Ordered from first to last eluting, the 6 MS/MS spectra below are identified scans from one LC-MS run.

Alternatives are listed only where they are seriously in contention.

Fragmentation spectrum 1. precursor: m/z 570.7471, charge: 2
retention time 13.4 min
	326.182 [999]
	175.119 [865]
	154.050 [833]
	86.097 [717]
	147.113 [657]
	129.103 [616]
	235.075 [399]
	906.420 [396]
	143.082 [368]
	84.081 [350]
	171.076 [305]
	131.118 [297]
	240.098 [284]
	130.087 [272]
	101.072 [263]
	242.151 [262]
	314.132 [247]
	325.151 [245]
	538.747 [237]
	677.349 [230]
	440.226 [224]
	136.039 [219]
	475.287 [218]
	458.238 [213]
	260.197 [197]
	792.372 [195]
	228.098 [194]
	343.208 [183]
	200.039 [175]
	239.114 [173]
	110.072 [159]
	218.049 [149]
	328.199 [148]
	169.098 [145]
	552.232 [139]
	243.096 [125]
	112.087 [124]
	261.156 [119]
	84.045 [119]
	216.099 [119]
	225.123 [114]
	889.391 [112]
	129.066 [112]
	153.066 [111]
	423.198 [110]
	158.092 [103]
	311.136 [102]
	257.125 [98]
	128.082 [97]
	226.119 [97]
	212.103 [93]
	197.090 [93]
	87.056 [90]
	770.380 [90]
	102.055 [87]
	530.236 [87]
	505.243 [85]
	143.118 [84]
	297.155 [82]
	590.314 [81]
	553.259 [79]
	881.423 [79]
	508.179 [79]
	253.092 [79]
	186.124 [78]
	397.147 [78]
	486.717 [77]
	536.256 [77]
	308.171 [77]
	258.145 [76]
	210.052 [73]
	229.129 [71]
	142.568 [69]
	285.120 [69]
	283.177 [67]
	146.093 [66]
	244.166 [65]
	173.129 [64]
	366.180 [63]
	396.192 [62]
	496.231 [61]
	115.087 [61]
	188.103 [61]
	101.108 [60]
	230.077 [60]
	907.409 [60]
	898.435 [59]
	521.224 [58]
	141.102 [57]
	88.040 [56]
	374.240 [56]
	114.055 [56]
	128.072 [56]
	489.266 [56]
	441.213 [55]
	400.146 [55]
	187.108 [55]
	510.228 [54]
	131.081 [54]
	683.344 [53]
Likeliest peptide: SM(+15.99)NDSDSQLK, 99%
Peak annotations: {"84.045": "imm. Q-NH3", "84.081": "imm. K-NH3", "86.097": "imm. L/I", "87.056": "imm. N", "88.040": "imm. D", "101.072": "imm. Q", "101.108": "imm. K", "129.103": "y1-H2O", "130.087": "y1-NH3", "147.113": "y1", "171.076": "b2-CH4SO", "235.075": "b2", "260.197": "y2", "285.120": "b3-CH4SO", "400.146": "b4-CH4SO", "475.287": "y4", "538.747": "p-CH4SO 2+", "590.314": "y5", "677.349": "y6", "792.372": "y7", "889.391": "y8-NH3", "906.420": "y8"}

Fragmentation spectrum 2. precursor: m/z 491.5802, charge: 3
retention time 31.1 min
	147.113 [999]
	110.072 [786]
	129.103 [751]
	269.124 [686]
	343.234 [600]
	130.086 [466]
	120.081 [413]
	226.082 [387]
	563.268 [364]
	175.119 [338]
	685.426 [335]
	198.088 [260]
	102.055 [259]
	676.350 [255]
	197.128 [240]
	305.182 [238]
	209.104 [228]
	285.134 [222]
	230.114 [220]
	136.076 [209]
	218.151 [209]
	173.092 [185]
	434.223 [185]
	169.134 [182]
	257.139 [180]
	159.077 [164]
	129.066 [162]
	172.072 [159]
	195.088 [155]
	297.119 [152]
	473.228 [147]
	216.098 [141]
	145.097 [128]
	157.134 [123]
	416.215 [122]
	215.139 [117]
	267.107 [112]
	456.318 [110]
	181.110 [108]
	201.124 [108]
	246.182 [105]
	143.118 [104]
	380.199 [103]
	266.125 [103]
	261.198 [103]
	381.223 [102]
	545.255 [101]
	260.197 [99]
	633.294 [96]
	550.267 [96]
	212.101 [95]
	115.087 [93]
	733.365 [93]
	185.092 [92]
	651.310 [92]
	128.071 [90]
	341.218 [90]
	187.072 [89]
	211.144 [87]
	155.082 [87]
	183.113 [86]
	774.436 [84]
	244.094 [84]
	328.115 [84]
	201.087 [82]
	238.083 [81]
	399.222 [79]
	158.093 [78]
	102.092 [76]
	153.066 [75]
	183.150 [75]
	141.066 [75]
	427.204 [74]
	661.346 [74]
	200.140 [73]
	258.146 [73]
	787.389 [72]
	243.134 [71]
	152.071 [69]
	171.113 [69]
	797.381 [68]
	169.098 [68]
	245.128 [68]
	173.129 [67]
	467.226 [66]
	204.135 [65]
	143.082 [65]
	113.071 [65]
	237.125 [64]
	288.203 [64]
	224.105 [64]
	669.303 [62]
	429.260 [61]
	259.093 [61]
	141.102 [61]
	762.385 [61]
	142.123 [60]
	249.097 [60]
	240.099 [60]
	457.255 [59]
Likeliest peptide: LEHSTTQIEESAK, 99%
Peak annotations: {"102.055": "imm. E", "110.072": "imm. H", "129.103": "y1-H2O", "130.086": "y1-NH3", "147.113": "y1", "200.140": "y2-H2O", "201.124": "y2-NH3", "209.104": "y4-NH3 2+", "215.139": "a2", "218.151": "y2", "243.134": "b2", "305.182": "y3", "416.215": "y4-H2O", "434.223": "y4", "467.226": "b4", "545.255": "y5-H2O", "550.267": "b5-H2O", "563.268": "y5", "651.310": "b6-H2O", "676.350": "y6", "787.389": "y7-NH3", "797.381": "b7"}

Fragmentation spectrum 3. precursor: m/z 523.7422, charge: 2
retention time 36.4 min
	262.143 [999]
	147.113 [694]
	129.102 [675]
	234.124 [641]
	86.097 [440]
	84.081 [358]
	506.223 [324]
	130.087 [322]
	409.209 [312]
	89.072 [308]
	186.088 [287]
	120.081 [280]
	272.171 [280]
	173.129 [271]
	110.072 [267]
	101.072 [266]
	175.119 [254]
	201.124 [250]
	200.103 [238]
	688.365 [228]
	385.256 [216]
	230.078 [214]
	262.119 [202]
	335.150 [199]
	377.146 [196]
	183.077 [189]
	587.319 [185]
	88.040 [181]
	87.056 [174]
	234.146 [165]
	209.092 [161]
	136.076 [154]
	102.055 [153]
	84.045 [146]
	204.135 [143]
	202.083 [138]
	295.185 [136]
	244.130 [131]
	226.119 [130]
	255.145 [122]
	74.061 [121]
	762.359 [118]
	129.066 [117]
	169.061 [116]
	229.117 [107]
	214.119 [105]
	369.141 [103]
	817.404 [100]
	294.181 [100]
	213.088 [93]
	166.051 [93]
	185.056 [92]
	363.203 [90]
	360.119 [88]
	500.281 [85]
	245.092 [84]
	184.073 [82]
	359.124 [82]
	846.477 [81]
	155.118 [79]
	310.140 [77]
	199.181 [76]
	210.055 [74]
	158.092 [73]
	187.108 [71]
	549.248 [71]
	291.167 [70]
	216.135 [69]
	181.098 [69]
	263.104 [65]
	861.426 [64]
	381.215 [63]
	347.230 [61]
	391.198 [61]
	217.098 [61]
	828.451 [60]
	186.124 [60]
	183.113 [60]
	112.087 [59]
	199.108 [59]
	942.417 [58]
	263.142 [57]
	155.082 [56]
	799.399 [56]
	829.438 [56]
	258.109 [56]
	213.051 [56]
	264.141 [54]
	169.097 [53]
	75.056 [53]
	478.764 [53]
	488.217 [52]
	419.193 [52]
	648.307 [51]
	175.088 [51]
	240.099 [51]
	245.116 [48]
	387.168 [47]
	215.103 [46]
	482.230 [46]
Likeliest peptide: NDETSDIPR, 99%
Peak annotations: {"74.061": "imm. T", "84.045": "imm. E-H2O", "86.097": "imm. L/I", "87.056": "a1", "88.040": "imm. D", "102.055": "imm. E", "112.087": "imm. R-NH3", "158.092": "y1-NH3", "175.119": "y1", "202.083": "a2", "213.051": "b2-NH3", "230.078": "b2", "255.145": "y2-NH3", "272.171": "y2", "359.124": "b3", "385.256": "y3", "409.209": "y7 2+", "500.281": "y4", "587.319": "y5", "688.365": "y6", "799.399": "y7-H2O", "817.404": "y7"}

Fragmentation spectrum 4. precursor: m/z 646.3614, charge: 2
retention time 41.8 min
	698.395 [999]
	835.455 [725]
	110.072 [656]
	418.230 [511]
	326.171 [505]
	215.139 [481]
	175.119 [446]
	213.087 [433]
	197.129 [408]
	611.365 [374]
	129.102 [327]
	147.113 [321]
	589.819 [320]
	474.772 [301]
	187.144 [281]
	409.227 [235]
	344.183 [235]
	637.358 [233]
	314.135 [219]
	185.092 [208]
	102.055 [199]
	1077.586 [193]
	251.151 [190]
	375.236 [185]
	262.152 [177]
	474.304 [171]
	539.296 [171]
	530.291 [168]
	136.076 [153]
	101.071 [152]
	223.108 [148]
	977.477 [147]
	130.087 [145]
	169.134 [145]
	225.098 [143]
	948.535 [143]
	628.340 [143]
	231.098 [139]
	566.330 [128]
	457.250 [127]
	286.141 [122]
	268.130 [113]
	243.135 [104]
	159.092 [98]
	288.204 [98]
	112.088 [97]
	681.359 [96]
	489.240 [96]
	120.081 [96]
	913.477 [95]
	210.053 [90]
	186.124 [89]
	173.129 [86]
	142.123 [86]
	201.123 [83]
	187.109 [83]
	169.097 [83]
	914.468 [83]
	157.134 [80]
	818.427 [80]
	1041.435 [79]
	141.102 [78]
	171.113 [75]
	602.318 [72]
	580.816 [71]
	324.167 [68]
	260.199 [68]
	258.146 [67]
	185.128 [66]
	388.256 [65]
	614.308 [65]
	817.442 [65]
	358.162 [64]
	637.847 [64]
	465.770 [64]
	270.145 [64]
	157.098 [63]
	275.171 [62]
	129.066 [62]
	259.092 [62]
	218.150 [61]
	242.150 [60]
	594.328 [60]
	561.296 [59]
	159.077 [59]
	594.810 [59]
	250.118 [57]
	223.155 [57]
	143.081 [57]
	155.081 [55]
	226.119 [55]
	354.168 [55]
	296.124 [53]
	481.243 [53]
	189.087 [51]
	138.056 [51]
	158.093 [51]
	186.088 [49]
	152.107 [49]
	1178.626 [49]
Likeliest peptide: LTELHSHVLSR, 99%
Peak annotations: {"102.055": "imm. E", "110.072": "imm. H", "112.088": "imm. R-NH3", "158.093": "y1-NH3", "173.129": "int. LS-CO", "175.119": "y1", "187.144": "a2", "197.129": "b2-H2O", "201.123": "int. LS", "213.087": "int. TE-H2O", "215.139": "b2", "223.155": "int. LH-CO", "225.098": "int. HS", "231.098": "int. TE", "243.135": "int. EL", "251.151": "int. LH", "262.152": "y2", "324.167": "int. SHV", "326.171": "b3-H2O", "344.183": "b3", "375.236": "y3", "409.227": "y7-H2O 2+", "418.230": "y7 2+", "465.770": "y8-H2O 2+", "474.304": "y4", "474.772": "y8 2+", "481.243": "int. TELH", "530.291": "y9-H2O 2+", "539.296": "y9 2+", "566.330": "a5", "580.816": "y10-H2O 2+", "589.819": "y10 2+", "594.328": "b5", "611.365": "y5", "637.358": "p-H2O 2+", "637.847": "p-NH3 2+", "681.359": "b6", "698.395": "y6", "817.442": "y7-H2O", "835.455": "y7", "948.535": "y8", "1077.586": "y9", "1178.626": "y10"}

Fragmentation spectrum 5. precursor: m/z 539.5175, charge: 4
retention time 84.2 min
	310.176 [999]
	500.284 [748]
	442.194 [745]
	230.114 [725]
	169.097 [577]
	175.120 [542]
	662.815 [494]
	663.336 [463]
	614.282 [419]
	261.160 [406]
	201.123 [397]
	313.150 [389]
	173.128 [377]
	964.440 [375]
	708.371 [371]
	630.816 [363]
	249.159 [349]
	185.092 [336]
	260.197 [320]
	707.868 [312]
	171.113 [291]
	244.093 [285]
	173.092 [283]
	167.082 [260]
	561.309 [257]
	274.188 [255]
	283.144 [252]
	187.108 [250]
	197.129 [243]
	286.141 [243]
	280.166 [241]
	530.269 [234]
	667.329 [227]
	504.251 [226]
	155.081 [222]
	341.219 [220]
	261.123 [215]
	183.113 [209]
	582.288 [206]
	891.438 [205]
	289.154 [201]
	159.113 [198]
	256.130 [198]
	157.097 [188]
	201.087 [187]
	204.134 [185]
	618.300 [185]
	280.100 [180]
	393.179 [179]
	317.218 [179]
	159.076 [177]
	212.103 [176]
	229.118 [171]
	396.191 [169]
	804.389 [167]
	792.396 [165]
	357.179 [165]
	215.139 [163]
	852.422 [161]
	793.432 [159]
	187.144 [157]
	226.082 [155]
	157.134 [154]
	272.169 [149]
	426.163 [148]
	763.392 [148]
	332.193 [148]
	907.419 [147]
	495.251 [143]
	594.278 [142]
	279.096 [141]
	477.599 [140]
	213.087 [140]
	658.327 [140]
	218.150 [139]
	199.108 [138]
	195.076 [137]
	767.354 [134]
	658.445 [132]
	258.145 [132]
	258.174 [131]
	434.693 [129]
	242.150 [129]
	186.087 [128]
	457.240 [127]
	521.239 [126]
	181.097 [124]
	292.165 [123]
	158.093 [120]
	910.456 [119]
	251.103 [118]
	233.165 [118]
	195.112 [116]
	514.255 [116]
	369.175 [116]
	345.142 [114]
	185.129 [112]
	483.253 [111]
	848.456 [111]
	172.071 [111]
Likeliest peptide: LYPSAADIPPYVHHGTM(+15.99)NR, 90%
Peak annotations: {"158.093": "y1-NH3", "175.120": "y1", "249.159": "a2", "434.693": "y7 2+", "530.269": "y5-CH4SO", "582.288": "y10-CH4SO 2+", "594.278": "y5", "614.282": "y10 2+", "630.816": "y11-CH4SO 2+", "662.815": "y11 2+", "667.329": "y6-CH4SO", "804.389": "y7-CH4SO", "891.438": "y16 2+", "910.456": "b9-H2O"}

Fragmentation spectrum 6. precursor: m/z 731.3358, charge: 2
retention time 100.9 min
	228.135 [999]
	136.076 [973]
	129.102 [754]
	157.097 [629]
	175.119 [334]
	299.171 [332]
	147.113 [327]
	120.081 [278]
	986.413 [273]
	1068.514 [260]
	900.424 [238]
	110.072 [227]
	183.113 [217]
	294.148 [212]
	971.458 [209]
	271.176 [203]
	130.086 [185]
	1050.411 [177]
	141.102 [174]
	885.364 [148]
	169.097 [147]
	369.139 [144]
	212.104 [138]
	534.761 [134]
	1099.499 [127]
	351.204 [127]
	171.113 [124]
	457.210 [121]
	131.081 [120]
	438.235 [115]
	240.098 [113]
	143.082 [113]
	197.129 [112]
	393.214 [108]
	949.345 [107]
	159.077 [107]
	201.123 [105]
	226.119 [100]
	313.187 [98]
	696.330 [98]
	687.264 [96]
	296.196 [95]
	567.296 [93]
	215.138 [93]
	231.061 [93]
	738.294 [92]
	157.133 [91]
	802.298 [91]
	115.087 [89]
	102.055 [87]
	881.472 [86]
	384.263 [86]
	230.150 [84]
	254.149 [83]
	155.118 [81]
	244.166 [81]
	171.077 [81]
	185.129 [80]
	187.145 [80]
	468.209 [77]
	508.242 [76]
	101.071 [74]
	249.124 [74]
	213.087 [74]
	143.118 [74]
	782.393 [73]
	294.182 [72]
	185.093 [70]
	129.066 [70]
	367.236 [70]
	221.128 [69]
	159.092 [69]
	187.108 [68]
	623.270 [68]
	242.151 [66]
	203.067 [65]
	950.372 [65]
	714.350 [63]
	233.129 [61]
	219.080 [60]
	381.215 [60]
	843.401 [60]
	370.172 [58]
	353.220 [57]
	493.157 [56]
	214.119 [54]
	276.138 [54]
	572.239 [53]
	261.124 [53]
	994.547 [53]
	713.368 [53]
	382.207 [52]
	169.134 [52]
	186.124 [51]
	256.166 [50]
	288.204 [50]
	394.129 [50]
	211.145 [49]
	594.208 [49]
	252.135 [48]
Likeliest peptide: GVAALTFDDDYM(+15.99)K, 99%
Peak annotations: {"120.081": "imm. F", "129.102": "a2", "130.086": "y1-NH3", "136.076": "imm. Y", "147.113": "y1", "157.097": "b2", "228.135": "b3", "230.150": "y2-CH4SO", "242.151": "int. VAA", "256.166": "int. AAL", "271.176": "a4", "276.138": "y2-H2O", "294.148": "y2", "299.171": "b4", "393.214": "y3-CH4SO", "457.210": "y3", "493.157": "int. FDDD", "508.242": "y4-CH4SO", "572.239": "y4", "623.270": "y5-CH4SO", "687.264": "y5", "738.294": "y6-CH4SO", "802.298": "y6", "885.364": "y7-CH4SO", "986.413": "y8-CH4SO", "1050.411": "y8", "1099.499": "y9-CH4SO"}

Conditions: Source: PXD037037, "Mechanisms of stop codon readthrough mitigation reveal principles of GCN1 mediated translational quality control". Species in the dataset: Caenorhabditis elegans and Homo sapiens. Proteins were cut into peptides with trypsin. MS2 spectra: HCD, acquired on Q Exactive HF.